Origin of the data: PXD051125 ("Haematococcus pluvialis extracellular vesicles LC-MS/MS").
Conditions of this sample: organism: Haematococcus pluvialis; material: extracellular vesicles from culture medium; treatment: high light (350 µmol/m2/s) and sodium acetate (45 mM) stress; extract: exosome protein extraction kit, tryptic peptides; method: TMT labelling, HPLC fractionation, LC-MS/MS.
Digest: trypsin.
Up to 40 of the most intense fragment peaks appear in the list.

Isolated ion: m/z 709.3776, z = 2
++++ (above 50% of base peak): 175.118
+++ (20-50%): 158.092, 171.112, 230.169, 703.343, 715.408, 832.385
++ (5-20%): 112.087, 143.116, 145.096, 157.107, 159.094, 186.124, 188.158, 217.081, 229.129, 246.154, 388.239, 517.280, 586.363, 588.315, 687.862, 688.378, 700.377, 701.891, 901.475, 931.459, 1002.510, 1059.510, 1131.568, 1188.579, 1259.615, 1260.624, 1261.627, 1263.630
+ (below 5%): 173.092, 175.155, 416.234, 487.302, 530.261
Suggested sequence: (tmt)-GETADEVAGLAR, secure
Molecular formula: C56[13C]4H101N16[15N]O22
Share of listed intensity explained: 79%
Neutral mass: 1416.741 Da
Annotated peaks: y1 = 175.118, y2 = 246.154, y5 = 487.302, y6 = 586.363, y7 = 715.408, y9 = 901.475, y11 = 1131.568, b2 = 416.234, b3 = 517.280, b4 = 588.315, b5 = 703.343, b6 = 832.385, b7 = 931.459, b9 = 1059.510, y1-18 = 157.107, y1-17 = 158.092, y2-17 = 229.129, a2 = 388.239, parent-18(2+) = 700.377, internal VA-28 = 143.116, internal TA-28 = 145.096, internal VA = 171.112, internal TA = 173.092, immonium R-17 = 112.087, tag ion = 230.169, y1-17 iso1 = 159.094